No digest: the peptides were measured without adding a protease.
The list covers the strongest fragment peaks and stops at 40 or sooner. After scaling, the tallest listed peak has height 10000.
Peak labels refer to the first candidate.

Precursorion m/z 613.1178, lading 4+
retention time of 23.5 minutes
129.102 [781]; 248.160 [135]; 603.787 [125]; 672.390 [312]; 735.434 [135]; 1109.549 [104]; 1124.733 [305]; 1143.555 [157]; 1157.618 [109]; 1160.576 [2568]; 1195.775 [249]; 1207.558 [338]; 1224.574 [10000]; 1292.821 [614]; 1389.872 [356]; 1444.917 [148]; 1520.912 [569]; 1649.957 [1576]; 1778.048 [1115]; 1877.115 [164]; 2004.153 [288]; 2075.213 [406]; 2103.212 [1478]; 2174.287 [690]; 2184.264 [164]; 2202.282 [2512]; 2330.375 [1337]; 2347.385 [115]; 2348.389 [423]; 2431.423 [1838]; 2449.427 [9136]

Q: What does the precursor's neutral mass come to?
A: Subtract 1.00728 from the m/z and multiply the result by 4: 2448.442 Da.

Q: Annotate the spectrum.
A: 248.160 = y2 | 672.390 = y6 | 1124.733 = b9 | 1157.618 = y10 | 1195.775 = b10 | 1292.821 = b11 | 1389.872 = b12 | 1520.912 = b13 | 1649.957 = b14 | 1778.048 = b15 | 2004.153 = b17 | 2075.213 = a18 | 2103.212 = b18 | 2174.287 = a19 | 2184.264 = b19-H2O | 2202.282 = b19 | 2330.375 = b20 | 2449.427 = precursor

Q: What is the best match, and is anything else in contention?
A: KRLRKAKKDAPPMEKPEVVKT, very strong, 99%